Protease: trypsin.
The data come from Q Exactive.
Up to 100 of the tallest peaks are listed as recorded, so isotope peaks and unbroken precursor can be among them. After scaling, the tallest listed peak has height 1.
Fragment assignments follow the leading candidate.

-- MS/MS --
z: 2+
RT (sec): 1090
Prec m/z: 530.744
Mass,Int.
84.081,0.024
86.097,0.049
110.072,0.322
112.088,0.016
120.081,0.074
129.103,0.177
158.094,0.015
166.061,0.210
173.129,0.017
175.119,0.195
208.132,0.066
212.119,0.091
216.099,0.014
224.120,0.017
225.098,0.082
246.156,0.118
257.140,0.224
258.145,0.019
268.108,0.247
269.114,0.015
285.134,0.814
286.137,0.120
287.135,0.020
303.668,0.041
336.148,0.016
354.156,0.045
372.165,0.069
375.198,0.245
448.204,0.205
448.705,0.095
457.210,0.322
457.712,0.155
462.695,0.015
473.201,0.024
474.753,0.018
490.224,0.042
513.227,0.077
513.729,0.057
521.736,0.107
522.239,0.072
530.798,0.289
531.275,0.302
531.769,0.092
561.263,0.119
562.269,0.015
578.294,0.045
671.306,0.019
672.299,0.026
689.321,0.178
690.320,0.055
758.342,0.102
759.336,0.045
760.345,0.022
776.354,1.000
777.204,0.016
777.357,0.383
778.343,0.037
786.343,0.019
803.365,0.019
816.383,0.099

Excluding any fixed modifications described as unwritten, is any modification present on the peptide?
No.

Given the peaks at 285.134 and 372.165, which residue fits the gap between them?
With a residue mass of 87.032, serine (S) matches the gap of 87.031.

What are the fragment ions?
{"175.119": "y1", "375.198": "y3", "490.224": "y4", "561.263": "y5", "689.321": "y6", "776.354": "y7", "457.210": "y8++", "285.134": "b2", "372.165": "b3", "158.094": "y1-NH3", "287.135": "y2-NH3", "473.201": "y4-NH3", "671.306": "y6-H2O", "672.299": "y6-NH3", "758.342": "y7-H2O", "448.204": "y8-H2O++", "354.156": "b3-H2O", "257.140": "a2", "521.736": "parent-H2O++", "216.099": "internal SQ", "225.098": "internal HS", "110.072": "Imm-H", "112.088": "Imm-R-NH3", "120.081": "Imm-F", "258.145": "a2 13C", "286.137": "b2 13C", "448.705": "y8-H2O++ 13C", "457.712": "y8++ 13C", "522.239": "parent-H2O++ 13C", "562.269": "y5 13C", "690.320": "y6 13C", "777.357": "y7 13C"}

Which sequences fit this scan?
FHSQADAER, 99%

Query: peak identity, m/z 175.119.
Peak at m/z 175.119, assigned y1: the last residue (R), charge 1+.